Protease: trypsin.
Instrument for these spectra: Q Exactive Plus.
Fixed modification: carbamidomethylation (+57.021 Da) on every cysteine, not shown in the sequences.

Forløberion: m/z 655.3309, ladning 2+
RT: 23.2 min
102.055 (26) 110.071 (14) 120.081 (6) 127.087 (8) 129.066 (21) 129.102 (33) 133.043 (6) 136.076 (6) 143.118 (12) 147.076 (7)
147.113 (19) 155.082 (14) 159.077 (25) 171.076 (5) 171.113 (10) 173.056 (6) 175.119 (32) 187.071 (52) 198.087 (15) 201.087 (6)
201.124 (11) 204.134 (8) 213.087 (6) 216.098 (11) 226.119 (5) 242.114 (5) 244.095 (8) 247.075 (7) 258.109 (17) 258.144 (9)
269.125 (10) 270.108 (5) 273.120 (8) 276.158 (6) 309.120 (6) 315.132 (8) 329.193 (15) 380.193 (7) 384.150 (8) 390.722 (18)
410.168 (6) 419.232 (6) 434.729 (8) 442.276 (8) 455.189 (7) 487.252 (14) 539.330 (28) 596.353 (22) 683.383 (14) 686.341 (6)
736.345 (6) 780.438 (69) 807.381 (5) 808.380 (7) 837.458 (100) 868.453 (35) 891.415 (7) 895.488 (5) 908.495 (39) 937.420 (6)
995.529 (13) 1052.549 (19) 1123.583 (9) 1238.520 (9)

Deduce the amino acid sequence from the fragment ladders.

Precursor: m/z 655.3309; charge: 2+; neutral mass: 1308.647 Da.

y series | from C-terminus | start H2O + H+ (19.018):
y1 175.119: +156.101 = R
y 442.276: +267.157 = an unassigned stretch
y 539.330: +97.054 = P
y 596.353: +57.023 = G
y 683.383: +87.030 = S
y 780.438: +97.055 = P
y 837.458: +57.020 = G
y 908.495: +71.037 = A
y 995.529: +87.034 = S
y 1052.549: +57.020 = G
y 1123.583: +71.034 = A
The whole peptide (MH+) lies 186.07 above the last y ion, matching tentatively W, or A + D, or E + G, order unknown

Series: b; read from: N-terminus; start: a proton (1.007):
b 187.071: +186.064 = tentatively W, or A + D, or E + G, order unknown
b 258.109: +71.038 = A
b 315.132: +57.023 = G

Result: [186.064]AGSAGPSGP[267.157]R, incomplete where a mass is shown.

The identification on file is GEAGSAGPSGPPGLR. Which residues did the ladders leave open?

GE accounts for the 186.064 gap (calc. 186.064).
PGL accounts for the 267.157 gap (calc. 267.158).
Whole peptide: calculated 1308.642 Da, measured 1308.647.

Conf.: 99%
Fragment matches:
y1+ +R: 175.119
y4+ +PGL: 442.276
y5+ +P: 539.330
y6+ +G: 596.353
y7+ +S: 683.383
y8+ +P: 780.438
y8++: 390.722
y9+ +G: 837.458
y9++: 419.232
y10+ +A: 908.495
y11+ +S: 995.529
y12+ +G: 1052.549
y13+ +A: 1123.583
b2+ +GE: 187.071
b3+ +A: 258.109
b4+ +G: 315.132
b5-H2O+: 384.150
b6-H2O+: 455.189
a2+: 159.077
internal GP-CO: 127.087
internal AG: 129.066
internal GL-CO: 143.118
internal GP: 155.082
internal GL: 171.113
internal AGS-H2O: 198.087
internal EA: 201.087
internal AGS: 216.098
internal AGP: 226.119
internal GPS: 242.114
internal GSAG: 273.120
imm(E): 102.055